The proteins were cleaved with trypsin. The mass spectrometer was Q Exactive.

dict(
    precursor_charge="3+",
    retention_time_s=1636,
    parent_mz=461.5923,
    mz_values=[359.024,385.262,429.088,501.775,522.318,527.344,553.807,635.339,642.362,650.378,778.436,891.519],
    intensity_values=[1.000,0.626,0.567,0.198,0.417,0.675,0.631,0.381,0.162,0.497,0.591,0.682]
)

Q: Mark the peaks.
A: 385.262: y3, 522.318: y4, 650.378: y5, 778.436: y6, 891.519: y7, 553.807: y9(2+), 501.775: y8-17(2+)

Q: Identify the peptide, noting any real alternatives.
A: YLSQLQQHPLR, very high

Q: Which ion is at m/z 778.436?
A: The signal at m/z 778.436 corresponds to y6, namely the last 6 residues (QQHPLR), charge 1+.

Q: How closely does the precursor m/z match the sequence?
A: Theory gives m/z 461.5895; the error is then +6.1 ppm.